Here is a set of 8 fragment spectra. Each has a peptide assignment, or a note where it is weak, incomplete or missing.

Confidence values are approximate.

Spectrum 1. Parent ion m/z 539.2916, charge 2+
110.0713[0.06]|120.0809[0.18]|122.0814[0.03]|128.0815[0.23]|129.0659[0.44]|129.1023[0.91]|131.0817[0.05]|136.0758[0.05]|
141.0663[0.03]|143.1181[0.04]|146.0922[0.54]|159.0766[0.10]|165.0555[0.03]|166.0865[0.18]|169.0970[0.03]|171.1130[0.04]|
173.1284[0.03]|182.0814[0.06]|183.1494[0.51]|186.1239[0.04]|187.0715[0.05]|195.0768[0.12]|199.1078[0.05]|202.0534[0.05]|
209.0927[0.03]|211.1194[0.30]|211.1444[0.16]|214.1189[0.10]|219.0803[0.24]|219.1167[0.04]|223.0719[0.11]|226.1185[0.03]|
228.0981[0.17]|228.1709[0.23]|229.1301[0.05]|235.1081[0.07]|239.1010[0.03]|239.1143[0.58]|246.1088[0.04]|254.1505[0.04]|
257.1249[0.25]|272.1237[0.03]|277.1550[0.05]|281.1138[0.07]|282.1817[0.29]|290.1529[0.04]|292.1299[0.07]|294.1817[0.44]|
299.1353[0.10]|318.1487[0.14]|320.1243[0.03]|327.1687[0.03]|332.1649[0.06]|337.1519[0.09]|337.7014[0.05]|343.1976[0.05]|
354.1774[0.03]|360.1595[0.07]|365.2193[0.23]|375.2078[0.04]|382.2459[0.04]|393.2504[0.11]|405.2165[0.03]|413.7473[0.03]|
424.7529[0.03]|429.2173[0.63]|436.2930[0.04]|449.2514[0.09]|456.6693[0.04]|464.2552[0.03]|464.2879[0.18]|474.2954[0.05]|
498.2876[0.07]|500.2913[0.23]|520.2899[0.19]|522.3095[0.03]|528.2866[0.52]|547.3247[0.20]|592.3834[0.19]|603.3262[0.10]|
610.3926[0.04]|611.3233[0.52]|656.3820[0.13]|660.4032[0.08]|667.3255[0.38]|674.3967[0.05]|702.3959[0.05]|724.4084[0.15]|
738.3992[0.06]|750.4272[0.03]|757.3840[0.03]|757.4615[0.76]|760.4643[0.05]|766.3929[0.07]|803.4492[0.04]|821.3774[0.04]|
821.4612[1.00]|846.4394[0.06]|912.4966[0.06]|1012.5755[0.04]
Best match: QQPIAM[+15.9949]VKF
Estimated probability: 0.98
Theoretical neutral mass: 1076.5689 Da
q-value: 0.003
Observed mass: 1076.569 Da
Ion assignments:
| m/z | ion |
|---|---|
| 120.0809 | Imm-F |
| 166.0865 | y1 |
| 229.1301 | a2 |
| 239.1143 | b2-18 |
| 257.1249 | b2 |
| 277.1550 | y2-17 |
| 282.1817 | internal PIA |
| 294.1817 | y2 |
| 318.1487 | internal AM[+15.9949]V |
| 332.1649 | internal IAM[+15.9949] |
| 337.1519 | b3-17 |
| 354.1774 | b3 |
| 375.2078 | internal M[+15.9949]VK |
| 393.2504 | y3 |
| 429.2173 | internal PIAM[+15.9949] |
| 449.2514 | b4-18 |
| 520.2899 | b5-18 |
| 528.2866 | internal PIAM[+15.9949]V |
| 547.3247 | y5-64 |
| 611.3233 | y5 |
| 656.3820 | internal PIAM[+15.9949]VK |
| 667.3255 | b6-18 |
| 724.4084 | y6 |
| 757.4615 | y7-64 |
| 766.3929 | b7-18 |
| 821.4612 | y7 |
| 912.4966 | b8 |

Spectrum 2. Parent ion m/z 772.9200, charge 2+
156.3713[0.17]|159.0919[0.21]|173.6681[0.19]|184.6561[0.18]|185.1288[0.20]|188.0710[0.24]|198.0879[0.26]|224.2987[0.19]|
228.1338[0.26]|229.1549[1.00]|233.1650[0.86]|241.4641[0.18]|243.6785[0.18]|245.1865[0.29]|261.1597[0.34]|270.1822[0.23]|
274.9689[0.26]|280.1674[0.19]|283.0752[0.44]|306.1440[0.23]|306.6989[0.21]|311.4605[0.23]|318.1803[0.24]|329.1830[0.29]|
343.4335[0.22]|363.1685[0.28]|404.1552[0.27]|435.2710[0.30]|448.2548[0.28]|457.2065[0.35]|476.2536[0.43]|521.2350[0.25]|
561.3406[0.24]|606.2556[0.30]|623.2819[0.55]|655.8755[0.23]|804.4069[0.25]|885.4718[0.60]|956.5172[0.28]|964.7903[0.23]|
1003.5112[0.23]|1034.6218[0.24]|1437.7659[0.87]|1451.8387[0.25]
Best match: FIGSAIAPTSNGPSLL
Estimated probability: 0.90
Theoretical neutral mass: 1543.8246 Da
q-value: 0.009
Protein match: Peptidase M3A/M3B catalytic domain-containing protein (eelo-2, O62512)
Observed mass: 1543.825 Da
Ion assignments:
| m/z | ion |
|---|---|
| 233.1650 | a2 |
| 245.1865 | y2 |
| 261.1597 | b2 |
| 318.1803 | b3 |
| 329.1830 | internal IGSA |
| 448.2548 | a5 |
| 457.2065 | internal PTSNG |
| 476.2536 | b5 |
| 885.4718 | y9 |
| 956.5172 | y10 |

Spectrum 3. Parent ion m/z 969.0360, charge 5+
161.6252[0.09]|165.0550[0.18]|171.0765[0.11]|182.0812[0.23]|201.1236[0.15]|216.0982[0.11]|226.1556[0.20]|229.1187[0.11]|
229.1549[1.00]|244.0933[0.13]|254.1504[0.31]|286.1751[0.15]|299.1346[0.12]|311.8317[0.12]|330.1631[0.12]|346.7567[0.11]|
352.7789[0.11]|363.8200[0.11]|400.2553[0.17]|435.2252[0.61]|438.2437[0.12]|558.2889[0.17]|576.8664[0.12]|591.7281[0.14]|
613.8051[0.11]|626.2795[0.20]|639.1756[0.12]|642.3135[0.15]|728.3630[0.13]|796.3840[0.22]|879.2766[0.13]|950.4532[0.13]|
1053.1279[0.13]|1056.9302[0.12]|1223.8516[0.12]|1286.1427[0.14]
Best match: not identified
Observed mass: 4840.144 Da

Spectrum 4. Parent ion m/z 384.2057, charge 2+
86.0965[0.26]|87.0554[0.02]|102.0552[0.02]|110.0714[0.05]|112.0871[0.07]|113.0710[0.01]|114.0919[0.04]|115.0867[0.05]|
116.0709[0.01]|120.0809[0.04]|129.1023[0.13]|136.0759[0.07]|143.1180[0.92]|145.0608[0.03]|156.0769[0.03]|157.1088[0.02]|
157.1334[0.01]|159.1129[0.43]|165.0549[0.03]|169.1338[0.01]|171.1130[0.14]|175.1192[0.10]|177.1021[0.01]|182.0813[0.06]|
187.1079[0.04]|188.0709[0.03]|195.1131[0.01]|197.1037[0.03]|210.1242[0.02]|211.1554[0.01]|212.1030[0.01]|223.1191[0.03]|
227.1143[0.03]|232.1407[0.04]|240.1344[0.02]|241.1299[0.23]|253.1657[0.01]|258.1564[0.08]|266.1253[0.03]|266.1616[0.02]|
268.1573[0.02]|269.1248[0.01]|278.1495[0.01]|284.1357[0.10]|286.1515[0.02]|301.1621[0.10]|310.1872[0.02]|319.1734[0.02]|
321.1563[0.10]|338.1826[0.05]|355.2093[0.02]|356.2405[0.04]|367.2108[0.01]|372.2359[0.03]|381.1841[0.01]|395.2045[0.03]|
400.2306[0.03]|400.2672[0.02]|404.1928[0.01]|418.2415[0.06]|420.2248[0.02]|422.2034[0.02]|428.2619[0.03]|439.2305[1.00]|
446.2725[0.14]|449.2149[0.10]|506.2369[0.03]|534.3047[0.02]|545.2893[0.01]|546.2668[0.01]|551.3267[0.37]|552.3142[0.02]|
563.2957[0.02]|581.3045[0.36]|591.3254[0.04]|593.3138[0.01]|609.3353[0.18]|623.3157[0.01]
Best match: none found
Observed mass: 766.397 Da

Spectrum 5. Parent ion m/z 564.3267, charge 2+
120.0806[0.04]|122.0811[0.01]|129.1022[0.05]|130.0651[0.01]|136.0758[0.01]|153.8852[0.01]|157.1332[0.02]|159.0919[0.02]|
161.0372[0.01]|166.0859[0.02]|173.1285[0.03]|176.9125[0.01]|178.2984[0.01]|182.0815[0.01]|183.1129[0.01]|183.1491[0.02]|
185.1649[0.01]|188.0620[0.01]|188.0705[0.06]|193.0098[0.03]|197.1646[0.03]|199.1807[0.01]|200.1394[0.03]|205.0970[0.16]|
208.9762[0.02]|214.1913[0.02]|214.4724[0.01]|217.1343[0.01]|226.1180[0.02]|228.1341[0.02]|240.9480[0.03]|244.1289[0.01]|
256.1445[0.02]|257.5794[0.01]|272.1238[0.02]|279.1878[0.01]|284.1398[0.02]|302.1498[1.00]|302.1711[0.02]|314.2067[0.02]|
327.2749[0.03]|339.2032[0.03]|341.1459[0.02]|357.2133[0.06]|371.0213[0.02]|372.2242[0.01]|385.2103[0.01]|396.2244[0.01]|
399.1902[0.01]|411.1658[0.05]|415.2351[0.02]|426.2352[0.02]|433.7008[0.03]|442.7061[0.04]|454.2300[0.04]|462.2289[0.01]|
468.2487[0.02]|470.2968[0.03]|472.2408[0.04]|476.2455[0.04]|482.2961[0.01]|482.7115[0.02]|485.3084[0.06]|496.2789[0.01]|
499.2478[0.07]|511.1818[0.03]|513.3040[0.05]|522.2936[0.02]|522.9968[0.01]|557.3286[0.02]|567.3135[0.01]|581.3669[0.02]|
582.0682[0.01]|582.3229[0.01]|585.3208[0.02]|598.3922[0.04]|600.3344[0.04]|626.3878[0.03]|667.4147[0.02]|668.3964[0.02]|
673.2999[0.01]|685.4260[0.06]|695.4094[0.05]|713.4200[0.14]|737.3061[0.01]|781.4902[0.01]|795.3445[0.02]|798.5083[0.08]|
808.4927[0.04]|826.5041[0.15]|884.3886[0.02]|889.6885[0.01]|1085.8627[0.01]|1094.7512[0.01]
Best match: QLKTELLPW
Estimated probability: 0.90
Theoretical neutral mass: 1126.6386 Da
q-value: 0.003
Protein match: Ig-like domain-containing protein (C35E7.5, O61771)
Observed mass: 1126.639 Da
Ion assignments:
| m/z | ion |
|---|---|
| 159.0919 | Imm-W |
| 205.0970 | y1 |
| 284.1398 | y2-18 |
| 302.1498 | y2 |
| 357.2133 | b6(2+) |
| 415.2351 | y3 |
| 582.3229 | b5-18 |
| 600.3344 | b5 |
| 685.4260 | a6 |
| 695.4094 | b6-18 |
| 713.4200 | b6 |
| 798.5083 | a7 |
| 808.4927 | b7-18 |
| 826.5041 | b7 |

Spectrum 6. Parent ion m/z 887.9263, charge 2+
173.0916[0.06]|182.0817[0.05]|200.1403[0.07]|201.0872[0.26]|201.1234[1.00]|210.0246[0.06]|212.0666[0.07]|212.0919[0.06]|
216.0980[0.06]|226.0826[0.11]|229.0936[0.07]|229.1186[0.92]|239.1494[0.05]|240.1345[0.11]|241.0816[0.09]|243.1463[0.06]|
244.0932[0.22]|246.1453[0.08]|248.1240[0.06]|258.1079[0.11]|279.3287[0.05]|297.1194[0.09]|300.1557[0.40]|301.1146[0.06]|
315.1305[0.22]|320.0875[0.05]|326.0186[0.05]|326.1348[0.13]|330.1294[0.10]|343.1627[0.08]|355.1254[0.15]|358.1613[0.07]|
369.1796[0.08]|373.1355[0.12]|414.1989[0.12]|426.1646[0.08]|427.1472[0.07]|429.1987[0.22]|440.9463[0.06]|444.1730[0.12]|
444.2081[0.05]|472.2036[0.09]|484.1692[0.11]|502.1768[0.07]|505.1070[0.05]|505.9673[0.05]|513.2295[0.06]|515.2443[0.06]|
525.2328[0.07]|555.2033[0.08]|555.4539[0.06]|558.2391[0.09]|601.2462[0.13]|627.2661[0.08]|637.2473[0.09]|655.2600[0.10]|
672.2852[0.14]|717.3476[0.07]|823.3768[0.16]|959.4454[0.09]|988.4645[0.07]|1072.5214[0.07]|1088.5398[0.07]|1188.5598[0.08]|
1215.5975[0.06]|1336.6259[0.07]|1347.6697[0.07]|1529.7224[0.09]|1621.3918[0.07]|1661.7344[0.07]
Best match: DLAEEQKKSADEANNL
Estimated probability: 0.90
Theoretical neutral mass: 1773.8381 Da
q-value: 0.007
Protein match: Laminin-like protein lam-2 (lam-2, Q18823)
Observed mass: 1773.838 Da
Ion assignments:
| m/z | ion |
|---|---|
| 201.1234 | a2 |
| 229.1186 | b2 |
| 246.1453 | y2 |
| 297.1194 | internal EAN-18 |
| 300.1557 | b3 |
| 315.1305 | internal EAN |
| 330.1294 | internal AEE |
| 343.1627 | y3-17 |
| 414.1989 | y4-17 |
| 429.1987 | b4 |
| 515.2443 | internal EEQK |
| 558.2391 | b5 |
| 1072.5214 | y10-17 |
| 1215.5975 | b11 |
| 1529.7224 | b14 |

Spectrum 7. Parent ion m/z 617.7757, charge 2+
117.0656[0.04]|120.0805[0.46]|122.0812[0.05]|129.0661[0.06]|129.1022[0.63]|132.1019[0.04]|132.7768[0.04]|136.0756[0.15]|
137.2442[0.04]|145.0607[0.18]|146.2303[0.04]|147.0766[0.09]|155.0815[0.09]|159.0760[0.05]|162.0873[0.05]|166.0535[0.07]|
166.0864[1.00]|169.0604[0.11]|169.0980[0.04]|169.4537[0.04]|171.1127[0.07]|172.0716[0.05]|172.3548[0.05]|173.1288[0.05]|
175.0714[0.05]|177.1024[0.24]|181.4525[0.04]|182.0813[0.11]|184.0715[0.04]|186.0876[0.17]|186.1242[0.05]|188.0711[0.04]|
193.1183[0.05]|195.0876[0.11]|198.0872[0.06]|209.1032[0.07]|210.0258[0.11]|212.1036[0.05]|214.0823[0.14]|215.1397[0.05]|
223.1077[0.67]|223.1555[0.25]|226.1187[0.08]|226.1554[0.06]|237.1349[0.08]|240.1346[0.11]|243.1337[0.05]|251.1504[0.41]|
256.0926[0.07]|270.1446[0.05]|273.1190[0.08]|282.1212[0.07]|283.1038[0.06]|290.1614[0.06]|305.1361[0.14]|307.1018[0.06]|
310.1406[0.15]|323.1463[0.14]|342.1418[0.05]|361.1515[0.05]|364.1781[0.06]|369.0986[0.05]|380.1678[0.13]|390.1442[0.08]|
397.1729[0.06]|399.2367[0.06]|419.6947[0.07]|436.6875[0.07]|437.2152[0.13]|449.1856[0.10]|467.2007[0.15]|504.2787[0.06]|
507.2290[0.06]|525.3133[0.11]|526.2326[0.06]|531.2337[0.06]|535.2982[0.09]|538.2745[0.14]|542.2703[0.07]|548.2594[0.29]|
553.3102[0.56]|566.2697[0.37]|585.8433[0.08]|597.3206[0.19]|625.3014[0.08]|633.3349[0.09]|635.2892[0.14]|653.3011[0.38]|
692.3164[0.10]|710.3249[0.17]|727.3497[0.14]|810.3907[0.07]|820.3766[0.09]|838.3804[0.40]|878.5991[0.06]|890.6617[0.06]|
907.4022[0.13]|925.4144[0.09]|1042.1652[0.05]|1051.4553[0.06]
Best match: GQHGSVSGQSSGF
Estimated probability: 0.99
Theoretical neutral mass: 1233.5374 Da
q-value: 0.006
Protein match: Filaggrin-2 (FLG2, Q5D862)
Observed mass: 1233.537 Da
Ion assignments:
| m/z | ion |
|---|---|
| 117.0656 | internal GS-28 |
| 120.0805 | Imm-F |
| 145.0607 | internal GS |
| 147.0766 | internal SS-28 |
| 166.0864 | y1 |
| 169.0604 | b2-17 |
| 175.0714 | internal SS |
| 186.0876 | b2 |
| 195.0876 | internal HG |
| 223.1077 | y2 |
| 273.1190 | internal SGQ |
| 282.1212 | internal HGS |
| 305.1361 | b3-18 |
| 310.1406 | y3 |
| 323.1463 | b3 |
| 380.1678 | b4 |
| 397.1729 | y4 |
| 419.6947 | b9(2+) |
| 449.1856 | b5-18 |
| 467.2007 | b5 |
| 526.2326 | b12-18(2+) |
| 538.2745 | a6 |
| 548.2594 | b6-18 |
| 566.2697 | b6 |
| 635.2892 | b7-18 |
| 653.3011 | b7 |
| 692.3164 | b8-18 |
| 710.3249 | b8 |
| 810.3907 | a9 |
| 820.3766 | b9-18 |
| 838.3804 | b9 |
| 907.4022 | b10-18 |
| 925.4144 | b10 |
| 1051.4553 | b12-18 |

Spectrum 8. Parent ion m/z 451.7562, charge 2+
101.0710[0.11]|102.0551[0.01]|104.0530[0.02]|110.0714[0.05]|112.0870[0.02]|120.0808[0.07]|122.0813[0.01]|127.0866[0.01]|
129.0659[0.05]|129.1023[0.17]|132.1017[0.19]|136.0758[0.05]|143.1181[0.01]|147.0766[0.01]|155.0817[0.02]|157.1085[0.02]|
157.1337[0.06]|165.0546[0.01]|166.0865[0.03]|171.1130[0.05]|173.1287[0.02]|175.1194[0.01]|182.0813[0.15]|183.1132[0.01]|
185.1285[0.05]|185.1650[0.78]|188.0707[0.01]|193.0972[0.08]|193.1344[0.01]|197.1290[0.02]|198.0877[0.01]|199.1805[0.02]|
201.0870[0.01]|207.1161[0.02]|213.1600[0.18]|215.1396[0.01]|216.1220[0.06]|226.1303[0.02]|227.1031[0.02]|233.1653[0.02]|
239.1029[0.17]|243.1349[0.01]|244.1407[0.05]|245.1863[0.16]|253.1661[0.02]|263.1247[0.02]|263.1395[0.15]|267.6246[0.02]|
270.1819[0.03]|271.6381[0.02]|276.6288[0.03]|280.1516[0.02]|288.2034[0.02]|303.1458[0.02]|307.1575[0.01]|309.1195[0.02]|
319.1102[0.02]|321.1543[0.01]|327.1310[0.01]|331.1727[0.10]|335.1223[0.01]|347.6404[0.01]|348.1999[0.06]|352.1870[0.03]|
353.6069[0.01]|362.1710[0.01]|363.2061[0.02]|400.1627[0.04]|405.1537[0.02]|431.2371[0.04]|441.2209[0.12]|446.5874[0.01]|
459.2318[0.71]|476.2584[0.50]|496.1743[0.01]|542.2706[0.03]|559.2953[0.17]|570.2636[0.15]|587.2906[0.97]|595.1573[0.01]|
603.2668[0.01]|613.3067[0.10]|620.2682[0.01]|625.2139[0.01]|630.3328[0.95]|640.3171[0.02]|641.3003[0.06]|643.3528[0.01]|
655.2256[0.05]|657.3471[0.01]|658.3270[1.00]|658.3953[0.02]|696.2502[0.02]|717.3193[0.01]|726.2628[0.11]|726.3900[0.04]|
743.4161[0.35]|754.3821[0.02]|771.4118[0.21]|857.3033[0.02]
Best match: RSSQQALL
Estimated probability: 0.95
Theoretical neutral mass: 901.4981 Da
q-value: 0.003
Protein match: ATP synthase subunit alpha, mitochondrial (atp-1, Q9XXK1)
Observed mass: 901.498 Da
Ion assignments:
| m/z | ion |
|---|---|
| 101.0710 | Imm-Q |
| 112.0870 | Imm-R-17 |
| 132.1017 | y1 |
| 157.1337 | internal AL-28 |
| 185.1285 | internal AL |
| 226.1303 | b2-18 |
| 244.1407 | b2 |
| 245.1863 | y2 |
| 321.1543 | b6-17(2+) |
| 331.1727 | b3 |
| 431.2371 | a4 |
| 441.2209 | b4-18 |
| 459.2318 | b4 |
| 559.2953 | a5 |
| 570.2636 | b5-17 |
| 587.2906 | b5 |
| 630.3328 | a6 |
| 640.3171 | b6-18 |
| 641.3003 | b6-17 |
| 658.3270 | b6 |
| 743.4161 | a7 |
| 754.3821 | b7-17 |
| 771.4118 | b7 |

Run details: The sample originates from Caenorhabditis elegans. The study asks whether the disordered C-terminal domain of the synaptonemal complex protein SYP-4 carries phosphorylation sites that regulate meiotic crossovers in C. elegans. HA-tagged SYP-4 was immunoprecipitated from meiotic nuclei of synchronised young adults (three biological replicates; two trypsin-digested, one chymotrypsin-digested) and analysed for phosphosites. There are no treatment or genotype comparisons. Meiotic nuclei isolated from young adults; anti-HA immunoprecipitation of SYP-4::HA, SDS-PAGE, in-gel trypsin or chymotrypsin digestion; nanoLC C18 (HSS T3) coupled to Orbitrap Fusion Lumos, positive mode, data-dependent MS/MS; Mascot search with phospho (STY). Protease: chymotrypsin.